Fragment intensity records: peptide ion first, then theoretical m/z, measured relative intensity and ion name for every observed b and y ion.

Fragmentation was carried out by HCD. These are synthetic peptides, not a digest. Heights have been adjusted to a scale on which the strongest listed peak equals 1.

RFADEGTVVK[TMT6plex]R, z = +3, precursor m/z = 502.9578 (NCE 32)
	m/z=175.119 rel=0.39 annotation=y1
	m/z=365.760 rel=0.04 annotation=y4 2+
	m/z=375.214 rel=0.04 annotation=b3
	m/z=444.795 rel=0.30 annotation=y6 2+
	m/z=490.241 rel=0.56 annotation=b4
	m/z=509.316 rel=0.75 annotation=y7 2+
	m/z=566.830 rel=0.07 annotation=y8 2+
	m/z=602.348 rel=0.19 annotation=y9 2+
	m/z=619.283 rel=0.12 annotation=b5
	m/z=666.877 rel=0.39 annotation=b10 2+
	m/z=675.883 rel=1.00 annotation=y10 2+
	m/z=777.353 rel=0.16 annotation=b7
	m/z=876.421 rel=0.10 annotation=b8

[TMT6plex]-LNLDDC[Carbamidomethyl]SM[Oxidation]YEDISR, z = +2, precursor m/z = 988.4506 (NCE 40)
	m/z=175.119 rel=0.55 annotation=y1
	m/z=262.151 rel=0.14 annotation=y2
	m/z=343.254 rel=0.46 annotation=b1
	m/z=375.235 rel=1.00 annotation=y3
	m/z=457.297 rel=0.51 annotation=b2
	m/z=490.262 rel=0.23 annotation=y4
	m/z=570.381 rel=0.17 annotation=b3
	m/z=619.305 rel=0.04 annotation=y5
	m/z=685.408 rel=0.38 annotation=b4
	m/z=782.368 rel=0.11 annotation=y6
	m/z=800.435 rel=0.51 annotation=b5
	m/z=960.466 rel=0.08 annotation=b6
	m/z=1047.498 rel=0.11 annotation=b7

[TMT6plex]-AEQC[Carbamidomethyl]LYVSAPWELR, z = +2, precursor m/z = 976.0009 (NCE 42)
	m/z=175.119 rel=1.00 annotation=y1
	m/z=288.203 rel=0.95 annotation=y2
	m/z=301.207 rel=0.74 annotation=b1
	m/z=417.246 rel=0.08 annotation=y3
	m/z=430.250 rel=0.75 annotation=b2
	m/z=558.308 rel=0.44 annotation=b3
	m/z=603.325 rel=0.03 annotation=y4
	m/z=700.378 rel=0.25 annotation=y5
	m/z=718.339 rel=0.69 annotation=b4
	m/z=771.415 rel=0.11 annotation=y6
	m/z=831.423 rel=0.56 annotation=b5
	m/z=858.447 rel=0.15 annotation=y7
	m/z=957.515 rel=0.08 annotation=y8
	m/z=994.487 rel=0.35 annotation=b6
	m/z=1093.555 rel=0.11 annotation=b7
	m/z=1120.579 rel=0.10 annotation=y9
	m/z=1180.587 rel=0.06 annotation=b8
	m/z=1233.663 rel=0.08 annotation=y10
	m/z=1251.624 rel=0.02 annotation=b9
	m/z=1393.693 rel=0.04 annotation=y11
	m/z=1521.752 rel=0.03 annotation=y12
	m/z=1650.794 rel=0.02 annotation=y13

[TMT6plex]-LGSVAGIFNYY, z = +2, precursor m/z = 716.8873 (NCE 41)
	m/z=182.081 rel=0.02 annotation=y1
	m/z=343.254 rel=0.06 annotation=b1
	m/z=345.145 rel=0.03 annotation=y2
	m/z=400.276 rel=0.05 annotation=b2
	m/z=487.308 rel=0.21 annotation=b3
	m/z=586.376 rel=0.27 annotation=b4
	m/z=657.413 rel=0.27 annotation=b5
	m/z=714.435 rel=1.00 annotation=b6
	m/z=827.519 rel=0.26 annotation=b7
	m/z=974.587 rel=0.05 annotation=b8
	m/z=1088.630 rel=0.04 annotation=b9

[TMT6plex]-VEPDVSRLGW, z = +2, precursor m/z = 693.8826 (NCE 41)
	m/z=205.097 rel=0.15 annotation=y1
	m/z=262.119 rel=0.18 annotation=y2
	m/z=329.239 rel=0.48 annotation=b1
	m/z=375.203 rel=0.03 annotation=y3
	m/z=458.281 rel=0.71 annotation=b2
	m/z=506.785 rel=0.14 annotation=b7 2+
	m/z=563.327 rel=0.01 annotation=b8 2+
	m/z=591.838 rel=0.04 annotation=b9 2+
	m/z=618.336 rel=0.09 annotation=y5
	m/z=670.361 rel=1.00 annotation=b4
	m/z=717.404 rel=0.77 annotation=y6
	m/z=769.429 rel=0.21 annotation=b5
	m/z=832.431 rel=0.06 annotation=y7
	m/z=856.461 rel=0.11 annotation=b6
	m/z=929.484 rel=0.57 annotation=y8
	m/z=1058.526 rel=0.11 annotation=y9

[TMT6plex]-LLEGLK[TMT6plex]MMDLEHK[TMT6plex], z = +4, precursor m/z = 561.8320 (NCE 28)
	m/z=257.171 rel=1.00 annotation=y2 2+
	m/z=321.692 rel=0.11 annotation=y3 2+
	m/z=376.276 rel=0.33 annotation=y1
	m/z=378.234 rel=0.67 annotation=y4 2+
	m/z=513.335 rel=0.33 annotation=y2
	m/z=556.876 rel=0.22 annotation=b6 2+
	m/z=623.684 rel=0.11 annotation=b12 3+
	m/z=745.430 rel=0.56 annotation=b9 2+
	m/z=801.972 rel=0.11 annotation=b10 2+
	m/z=866.493 rel=0.33 annotation=b11 2+

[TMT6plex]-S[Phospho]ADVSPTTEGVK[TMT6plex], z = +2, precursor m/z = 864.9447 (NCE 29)
	m/z=376.276 rel=0.84 annotation=y1
	m/z=397.169 rel=0.38 annotation=b1
	m/z=468.206 rel=0.07 annotation=b2
	m/z=475.344 rel=0.11 annotation=y2
	m/z=480.782 rel=0.04 annotation=y7 2+
	m/z=524.298 rel=0.03 annotation=y8 2+
	m/z=532.366 rel=0.67 annotation=y3
	m/z=583.233 rel=0.65 annotation=b3
	m/z=661.408 rel=0.18 annotation=y4
	m/z=682.301 rel=0.40 annotation=b4
	m/z=762.456 rel=0.21 annotation=y5
	m/z=769.333 rel=0.15 annotation=b5
	m/z=863.504 rel=0.09 annotation=y6
	m/z=960.556 rel=1.00 annotation=y7
	m/z=1047.588 rel=0.66 annotation=y8
	m/z=1146.657 rel=0.48 annotation=y9
	m/z=1197.524 rel=0.06 annotation=b9
	m/z=1261.684 rel=0.15 annotation=y10
	m/z=1332.721 rel=0.21 annotation=y11
	m/z=1353.614 rel=0.07 annotation=b11

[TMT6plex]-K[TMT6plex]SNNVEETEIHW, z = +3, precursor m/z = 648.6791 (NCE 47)
	m/z=205.097 rel=0.04 annotation=y1
	m/z=294.218 rel=0.04 annotation=b1 2+
	m/z=337.734 rel=0.04 annotation=b2 2+
	m/z=342.156 rel=0.18 annotation=y2
	m/z=343.169 rel=0.04 annotation=y5 2+
	m/z=394.755 rel=0.24 annotation=b3 2+
	m/z=451.777 rel=1.00 annotation=b4 2+
	m/z=501.311 rel=0.38 annotation=b5 2+
	m/z=565.832 rel=0.62 annotation=b6 2+
	m/z=587.428 rel=0.08 annotation=b1
	m/z=630.353 rel=0.32 annotation=b7 2+
	m/z=674.460 rel=0.02 annotation=b2
	m/z=680.877 rel=0.05 annotation=b8 2+
	m/z=788.503 rel=0.04 annotation=b3
	m/z=902.546 rel=0.10 annotation=b4
	m/z=1001.614 rel=0.02 annotation=b5
	m/z=1130.657 rel=0.03 annotation=b6
	m/z=1259.700 rel=0.01 annotation=b7

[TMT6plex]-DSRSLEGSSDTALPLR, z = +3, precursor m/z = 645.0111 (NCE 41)
	m/z=175.119 rel=0.83 annotation=y1
	m/z=193.132 rel=0.02 annotation=y3 2+
	m/z=288.203 rel=0.04 annotation=y2
	m/z=294.669 rel=0.17 annotation=b3 2+
	m/z=338.185 rel=0.07 annotation=b4 2+
	m/z=345.197 rel=0.35 annotation=b1
	m/z=385.256 rel=0.43 annotation=y3
	m/z=394.727 rel=0.04 annotation=b5 2+
	m/z=432.229 rel=0.05 annotation=b2
	m/z=459.248 rel=0.15 annotation=b6 2+
	m/z=487.759 rel=0.04 annotation=b7 2+
	m/z=498.340 rel=0.15 annotation=y4
	m/z=508.772 rel=0.02 annotation=y10 2+
	m/z=531.275 rel=0.05 annotation=b8 2+
	m/z=569.377 rel=0.16 annotation=y5
	m/z=573.293 rel=0.06 annotation=y11 2+
	m/z=574.791 rel=0.07 annotation=b9 2+
	m/z=588.330 rel=0.03 annotation=b3
	m/z=632.304 rel=1.00 annotation=b10 2+
	m/z=670.425 rel=0.53 annotation=y6
	m/z=682.828 rel=0.39 annotation=b11 2+
	m/z=718.347 rel=0.34 annotation=b12 2+
	m/z=774.889 rel=0.07 annotation=b13 2+
	m/z=785.452 rel=0.12 annotation=y7
	m/z=794.918 rel=0.25 annotation=y15 2+
	m/z=872.484 rel=0.12 annotation=y8
	m/z=879.957 rel=0.04 annotation=b15 2+
	m/z=917.489 rel=0.03 annotation=b6
	m/z=959.516 rel=0.09 annotation=y9
	m/z=1016.537 rel=0.27 annotation=y10
	m/z=1145.580 rel=0.11 annotation=y11
	m/z=1258.664 rel=0.04 annotation=y12
	m/z=1263.601 rel=0.06 annotation=b10
	m/z=1345.696 rel=0.06 annotation=y13
	m/z=1364.649 rel=0.04 annotation=b11
	m/z=1435.686 rel=0.02 annotation=b12

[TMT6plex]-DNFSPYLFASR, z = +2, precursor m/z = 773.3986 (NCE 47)
	m/z=175.119 rel=0.88 annotation=y1
	m/z=262.151 rel=0.15 annotation=y2
	m/z=333.188 rel=0.15 annotation=y3
	m/z=345.197 rel=1.00 annotation=b1
	m/z=459.240 rel=0.93 annotation=b2
	m/z=480.257 rel=0.14 annotation=y4
	m/z=593.341 rel=0.09 annotation=y5
	m/z=606.308 rel=0.60 annotation=b3
	m/z=693.341 rel=0.82 annotation=b4
	m/z=756.404 rel=0.03 annotation=y6
	m/z=790.393 rel=0.06 annotation=b5
	m/z=853.457 rel=0.12 annotation=y7
	m/z=940.489 rel=0.03 annotation=y8
	m/z=953.457 rel=0.24 annotation=b6
	m/z=1066.541 rel=0.03 annotation=b7
	m/z=1087.557 rel=0.02 annotation=y9
	m/z=1201.600 rel=0.07 annotation=y10

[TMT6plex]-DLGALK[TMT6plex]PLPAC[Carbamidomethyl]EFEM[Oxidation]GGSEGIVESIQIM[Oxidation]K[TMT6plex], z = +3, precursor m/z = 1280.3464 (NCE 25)
	m/z=345.197 rel=0.39 annotation=b1
	m/z=376.276 rel=0.36 annotation=y1
	m/z=458.281 rel=0.12 annotation=b2
	m/z=523.311 rel=0.43 annotation=y2
	m/z=528.845 rel=0.48 annotation=b6 2+
	m/z=633.913 rel=0.54 annotation=b8 2+
	m/z=636.395 rel=0.30 annotation=y3
	m/z=699.424 rel=0.13 annotation=b5
	m/z=764.454 rel=0.63 annotation=y4
	m/z=797.973 rel=0.12 annotation=b11 2+
	m/z=862.495 rel=0.22 annotation=b12 2+
	m/z=877.538 rel=0.19 annotation=y5
	m/z=920.473 rel=0.13 annotation=y15 2+
	m/z=936.029 rel=0.30 annotation=b13 2+
	m/z=964.570 rel=0.69 annotation=y6
	m/z=1000.550 rel=0.45 annotation=b14 2+
	m/z=1056.682 rel=0.51 annotation=b6
	m/z=1074.068 rel=0.33 annotation=b15 2+
	m/z=1093.612 rel=0.72 annotation=y7
	m/z=1102.578 rel=0.22 annotation=b16 2+
	m/z=1131.089 rel=0.33 annotation=b17 2+
	m/z=1174.605 rel=0.27 annotation=b18 2+
	m/z=1192.681 rel=0.79 annotation=y8
	m/z=1239.126 rel=0.96 annotation=b19 2+
	m/z=1266.819 rel=0.42 annotation=b8
	m/z=1287.110 rel=0.27 annotation=y21 2+
	m/z=1305.765 rel=0.09 annotation=y9
	m/z=1324.179 rel=1.00 annotation=b21 2+
	m/z=1362.786 rel=0.45 annotation=y10
	m/z=1373.713 rel=0.57 annotation=b22 2+
	m/z=1392.179 rel=0.25 annotation=y23 2+
	m/z=1481.751 rel=0.12 annotation=b24 2+
	m/z=1491.829 rel=0.10 annotation=y11
	m/z=1538.293 rel=0.16 annotation=b25 2+
	m/z=1578.861 rel=0.09 annotation=y12
	m/z=1658.864 rel=0.15 annotation=b27 2+
	m/z=1692.904 rel=0.10 annotation=y14

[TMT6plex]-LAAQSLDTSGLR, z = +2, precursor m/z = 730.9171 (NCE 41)
	m/z=175.119 rel=0.64 annotation=y1
	m/z=288.203 rel=0.05 annotation=y2
	m/z=343.254 rel=0.55 annotation=b1
	m/z=345.224 rel=0.08 annotation=y3
	m/z=414.291 rel=0.46 annotation=b2
	m/z=432.257 rel=0.11 annotation=y4
	m/z=485.328 rel=0.33 annotation=b3
	m/z=533.304 rel=1.00 annotation=y5
	m/z=613.387 rel=0.31 annotation=b4
	m/z=648.331 rel=0.08 annotation=y6
	m/z=700.419 rel=0.28 annotation=b5
	m/z=761.415 rel=0.05 annotation=y7
	m/z=813.503 rel=0.06 annotation=b6
	m/z=848.447 rel=0.11 annotation=y8
	m/z=928.530 rel=0.26 annotation=b7
	m/z=976.506 rel=0.06 annotation=y9
	m/z=1047.543 rel=0.12 annotation=y10
	m/z=1118.580 rel=0.26 annotation=y11
	m/z=1173.631 rel=0.06 annotation=b10

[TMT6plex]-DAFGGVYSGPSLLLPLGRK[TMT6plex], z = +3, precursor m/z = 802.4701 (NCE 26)
	m/z=295.203 rel=0.03 annotation=y3 2+
	m/z=345.197 rel=0.34 annotation=b1
	m/z=376.276 rel=0.16 annotation=y1
	m/z=400.271 rel=0.30 annotation=y5 2+
	m/z=416.234 rel=0.29 annotation=b2
	m/z=456.813 rel=0.16 annotation=y6 2+
	m/z=513.355 rel=0.10 annotation=y7 2+
	m/z=563.303 rel=0.29 annotation=b3
	m/z=569.897 rel=0.06 annotation=y8 2+
	m/z=589.398 rel=0.06 annotation=y3
	m/z=620.324 rel=0.20 annotation=b4
	m/z=661.940 rel=0.28 annotation=y10 2+
	m/z=677.346 rel=0.28 annotation=b5
	m/z=690.450 rel=0.31 annotation=y11 2+
	m/z=702.482 rel=0.04 annotation=y4
	m/z=733.966 rel=0.24 annotation=y12 2+
	m/z=776.414 rel=0.72 annotation=b6
	m/z=799.535 rel=1.00 annotation=y5
	m/z=815.498 rel=0.40 annotation=y13 2+
	m/z=865.032 rel=0.08 annotation=y14 2+
	m/z=893.543 rel=0.15 annotation=y15 2+
	m/z=912.619 rel=0.38 annotation=y6
	m/z=922.054 rel=0.42 annotation=y16 2+
	m/z=939.477 rel=0.46 annotation=b7
	m/z=995.588 rel=0.29 annotation=y17 2+
	m/z=1015.567 rel=0.08 annotation=b18 2+
	m/z=1025.703 rel=0.28 annotation=y7
	m/z=1026.509 rel=0.33 annotation=b8
	m/z=1031.107 rel=0.33 annotation=y18 2+
	m/z=1083.531 rel=0.44 annotation=b9
	m/z=1138.787 rel=0.04 annotation=y8
	m/z=1225.819 rel=0.05 annotation=y9
	m/z=1267.616 rel=0.13 annotation=b11
	m/z=1322.872 rel=0.12 annotation=y10
	m/z=1379.894 rel=0.11 annotation=y11
	m/z=1380.700 rel=0.08 annotation=b12
	m/z=1466.926 rel=0.14 annotation=y12
	m/z=1493.784 rel=0.11 annotation=b13
	m/z=1606.868 rel=0.10 annotation=b14
	m/z=1629.989 rel=0.07 annotation=y13

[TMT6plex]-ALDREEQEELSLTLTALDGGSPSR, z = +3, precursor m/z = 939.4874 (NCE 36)
	m/z=175.119 rel=0.08 annotation=y1
	m/z=301.207 rel=0.06 annotation=b1
	m/z=343.213 rel=0.02 annotation=b4 2+
	m/z=359.204 rel=0.08 annotation=y3
	m/z=407.735 rel=0.02 annotation=b5 2+
	m/z=414.291 rel=0.05 annotation=b2
	m/z=446.236 rel=0.02 annotation=y4
	m/z=472.256 rel=0.12 annotation=b6 2+
	m/z=503.257 rel=0.04 annotation=y5
	m/z=529.318 rel=0.17 annotation=b3
	m/z=536.285 rel=0.06 annotation=b7 2+
	m/z=560.279 rel=1.00 annotation=y6
	m/z=600.807 rel=0.20 annotation=b8 2+
	m/z=665.328 rel=0.60 annotation=b9 2+
	m/z=675.306 rel=0.27 annotation=y7
	m/z=685.419 rel=0.01 annotation=b4
	m/z=721.870 rel=0.39 annotation=b10 2+
	m/z=765.386 rel=0.71 annotation=b11 2+
	m/z=788.390 rel=0.29 annotation=y8
	m/z=814.462 rel=0.02 annotation=b5
	m/z=821.928 rel=0.29 annotation=b12 2+
	m/z=859.427 rel=0.37 annotation=y9
	m/z=872.452 rel=0.47 annotation=b13 2+
	m/z=873.449 rel=0.03 annotation=y17 2+
	m/z=928.994 rel=0.12 annotation=b14 2+
	m/z=960.474 rel=0.57 annotation=y10
	m/z=979.518 rel=0.17 annotation=b15 2+
	m/z=1015.036 rel=0.06 annotation=b16 2+
	m/z=1071.563 rel=0.06 annotation=b7
	m/z=1073.559 rel=0.32 annotation=y11
	m/z=1129.092 rel=0.18 annotation=b18 2+
	m/z=1144.572 rel=0.13 annotation=y21 2+
	m/z=1157.602 rel=0.04 annotation=b19 2+
	m/z=1174.606 rel=0.40 annotation=y12
	m/z=1200.606 rel=0.04 annotation=b8
	m/z=1229.629 rel=0.04 annotation=b21 2+
	m/z=1258.627 rel=0.04 annotation=y23 2+
	m/z=1287.690 rel=0.13 annotation=y13
	m/z=1329.648 rel=0.16 annotation=b9
	m/z=1374.722 rel=0.18 annotation=y14
	m/z=1442.732 rel=0.05 annotation=b10
	m/z=1487.806 rel=0.07 annotation=y15
	m/z=1529.765 rel=0.05 annotation=b11
	m/z=1616.849 rel=0.03 annotation=y16
	m/z=1642.849 rel=0.04 annotation=b12
	m/z=1743.896 rel=0.01 annotation=b13